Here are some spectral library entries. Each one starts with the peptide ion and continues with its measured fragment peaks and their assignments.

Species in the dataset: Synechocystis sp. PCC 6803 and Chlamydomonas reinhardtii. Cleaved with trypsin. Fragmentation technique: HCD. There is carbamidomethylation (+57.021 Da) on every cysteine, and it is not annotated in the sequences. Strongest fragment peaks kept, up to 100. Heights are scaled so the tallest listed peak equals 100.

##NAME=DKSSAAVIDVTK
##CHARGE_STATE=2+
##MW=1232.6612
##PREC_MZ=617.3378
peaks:
mass=129.102, ab=100, id=y1-H2O
mass=226.271, ab=88
mass=990.543, ab=62, id=y10
mass=226.118, ab=48, id=b2-H2O
mass=903.512, ab=32, id=y9
mass=244.129, ab=24, id=b2
mass=745.444, ab=22, id=y7
mass=209.092, ab=20
mass=347.228, ab=19, id=y3
mass=575.336, ab=16, id=y5
mass=147.113, ab=16, id=y1
mass=331.160, ab=15, id=b3
mass=816.484, ab=14, id=y8
mass=462.256, ab=12, id=y4
mass=313.151, ab=11, id=b3-H2O
mass=184.108, ab=11
mass=317.145, ab=11, id=int(SSAA)
mass=559.826, ab=10, id=y11 2+
mass=226.287, ab=10
mass=972.535, ab=10, id=y10-H2O
mass=887.444, ab=9, id=b9
mass=772.414, ab=9, id=b8
mass=171.112, ab=8, id=int(AV)
mass=416.214, ab=8
mass=248.160, ab=8, id=y2
mass=198.123, ab=7
mass=852.098, ab=7
mass=644.324, ab=7
mass=283.140, ab=7
mass=659.339, ab=7, id=b7
mass=120.769, ab=7
mass=391.320, ab=7
mass=143.637, ab=7
mass=664.935, ab=7
mass=278.274, ab=6
//
Match probability: 99%

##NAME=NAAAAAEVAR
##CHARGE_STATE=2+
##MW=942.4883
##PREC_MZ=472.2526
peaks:
mass=226.275, ab=100
mass=687.376, ab=87, id=y7
mass=758.414, ab=71, id=y8
mass=186.087, ab=48, id=b2
mass=158.092, ab=48, id=a2
mass=616.339, ab=42, id=y6
mass=545.304, ab=28, id=y5
mass=257.124, ab=23, id=b3
mass=430.229, ab=18
mass=839.434, ab=18
mass=474.267, ab=15, id=y4
mass=141.065, ab=15
mass=240.097, ab=13, id=b3-NH3
mass=175.119, ab=11, id=y1
mass=830.383, ab=9
mass=143.081, ab=8, id=int(AA)
mass=139.304, ab=8
mass=477.707, ab=8
mass=491.386, ab=8
mass=434.336, ab=7
mass=131.524, ab=7
mass=157.134, ab=7
//
Match probability: 99%

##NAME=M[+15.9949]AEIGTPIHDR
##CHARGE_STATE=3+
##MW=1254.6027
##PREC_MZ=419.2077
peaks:
mass=226.275, ab=100
mass=427.204, ab=36, id=y3
mass=637.339, ab=33, id=y5
mass=175.119, ab=25, id=y1
mass=319.174, ab=23, id=y5 2+
mass=795.414, ab=16, id=y7
mass=322.186, ab=15
mass=180.102, ab=14
mass=407.228, ab=14
mass=575.312, ab=12
mass=219.081, ab=11, id=b2
mass=659.353, ab=11
mass=348.120, ab=10, id=b3
mass=618.309, ab=10
mass=197.127, ab=10
mass=950.022, ab=10
mass=204.635, ab=9
mass=202.054, ab=9
mass=136.075, ab=9
mass=972.883, ab=9
mass=198.711, ab=8
//
Match probability: 99%

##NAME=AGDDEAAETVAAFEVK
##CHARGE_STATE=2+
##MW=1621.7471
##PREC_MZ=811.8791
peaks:
mass=226.269, ab=100
mass=226.285, ab=39
mass=1064.552, ab=32, id=y10
mass=1135.599, ab=27, id=y11
mass=993.523, ab=25, id=y9
mass=664.366, ab=23, id=y6
mass=864.479, ab=21, id=y8
mass=763.434, ab=17, id=y7
mass=245.076, ab=16, id=int(DE)
mass=488.161, ab=14, id=b5
mass=246.181, ab=13, id=y2
mass=244.092, ab=12, id=b3
mass=522.291, ab=12, id=y4
mass=593.326, ab=11, id=y5
mass=288.082, ab=11, id=int(GDD)
mass=359.119, ab=11, id=b4
mass=316.113, ab=11, id=int(DEA)
mass=454.229, ab=10
mass=472.241, ab=10
mass=514.174, ab=9
mass=470.151, ab=9, id=b5-H2O
mass=313.115, ab=8
mass=541.184, ab=8, id=b6-H2O
mass=360.102, ab=8, id=int(DDE)
mass=385.130, ab=7
mass=710.059, ab=7
mass=876.538, ab=7
mass=136.970, ab=7
mass=143.082, ab=7, id=int(AA)
mass=237.177, ab=7
mass=163.786, ab=7
mass=308.296, ab=7
mass=222.144, ab=6
mass=165.768, ab=6
mass=258.233, ab=6
mass=373.135, ab=6
mass=129.102, ab=6, id=y1-H2O
mass=123.954, ab=6
mass=209.752, ab=6
mass=211.816, ab=6
mass=323.681, ab=6
//
Match probability: 99%